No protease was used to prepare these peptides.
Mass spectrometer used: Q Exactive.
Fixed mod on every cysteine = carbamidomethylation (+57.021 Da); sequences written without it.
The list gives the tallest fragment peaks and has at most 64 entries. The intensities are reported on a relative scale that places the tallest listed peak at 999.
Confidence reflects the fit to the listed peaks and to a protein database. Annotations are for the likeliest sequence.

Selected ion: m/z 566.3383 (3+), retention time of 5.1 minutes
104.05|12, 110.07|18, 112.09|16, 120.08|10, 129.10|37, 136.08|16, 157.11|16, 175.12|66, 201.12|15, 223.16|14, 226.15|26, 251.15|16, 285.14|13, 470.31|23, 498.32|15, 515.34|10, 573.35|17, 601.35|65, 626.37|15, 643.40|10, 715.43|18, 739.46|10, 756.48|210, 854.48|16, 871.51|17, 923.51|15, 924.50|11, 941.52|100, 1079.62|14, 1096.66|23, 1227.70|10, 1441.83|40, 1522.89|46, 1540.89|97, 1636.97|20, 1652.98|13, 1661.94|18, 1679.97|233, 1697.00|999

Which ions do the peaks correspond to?
y1 at 175.12, y4 at 515.34, y5 at 643.40, y6 at 756.48, y7 at 871.51, y9 at 1096.66, y10 at 1227.70, y12 at 1441.83, y13 at 1540.89, b4 at 470.31, b5 at 601.35, b8 at 941.52, b13 at 1522.89, y1-H2O at 157.11, y4-NH3 at 498.32, y5-NH3 at 626.37, y6-NH3 at 739.46, y7-NH3 at 854.48, y9-NH3 at 1079.62, b2-NH3++ at 120.08, b8-H2O at 923.51, b8-NH3 at 924.50, a5 at 573.35, parent at 1697.00, immonium M at 104.05, immonium R-NH3 at 112.09

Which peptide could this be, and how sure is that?
RVTIMPKDIQLARR - 99%

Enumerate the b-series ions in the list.
b4, b5, b8 and b13.

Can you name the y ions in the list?
y1, y4, y5, y6, y7, y9, y10, y12 and y13.